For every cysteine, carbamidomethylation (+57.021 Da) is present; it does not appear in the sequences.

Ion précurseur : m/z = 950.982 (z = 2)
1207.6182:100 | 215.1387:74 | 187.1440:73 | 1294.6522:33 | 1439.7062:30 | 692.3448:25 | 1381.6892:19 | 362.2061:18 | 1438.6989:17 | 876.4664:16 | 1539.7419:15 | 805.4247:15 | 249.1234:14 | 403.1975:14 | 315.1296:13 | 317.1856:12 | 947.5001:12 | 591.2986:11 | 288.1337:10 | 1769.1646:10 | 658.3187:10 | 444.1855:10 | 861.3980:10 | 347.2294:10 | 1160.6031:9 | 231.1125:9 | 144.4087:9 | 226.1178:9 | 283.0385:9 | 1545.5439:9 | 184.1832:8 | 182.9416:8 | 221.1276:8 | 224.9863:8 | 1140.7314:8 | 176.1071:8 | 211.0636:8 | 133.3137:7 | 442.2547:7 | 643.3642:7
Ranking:
1. TLFTGSSPYAALTDEVTK - 0.99
Elemental formula: C85H133N19O30; Calculated mass: 1899.9466 Da; Backbone bonds with an ion: 12 of 17; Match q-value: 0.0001; Observed mass: 1899.949 Da; Order taken from the database: T1-L2, P8-Y9, D14-E15, V16-K18
Peak annotations:
1207.6182 y11
215.1387 b2
187.1440 a2
1294.6522 y12
1439.7062 y14 iso1
692.3448 y6
1381.6892 y13
362.2061 b3
1438.6989 y14
876.4664 y8
1539.7419 y15
805.4247 y7
249.1234 int FT
403.1975 int PYAA
947.5001 y9
591.2986 y5
347.2294 y3
231.1125 int FT-H2O
221.1276 int FT-CO

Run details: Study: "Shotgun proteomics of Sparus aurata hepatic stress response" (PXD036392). The specimen is from Sparus aurata. Recorded for this sample: material: liver; trial: net handling; time: 45 days. Cleavage enzyme: trypsin. The instrument in this experiment was Q Exactive.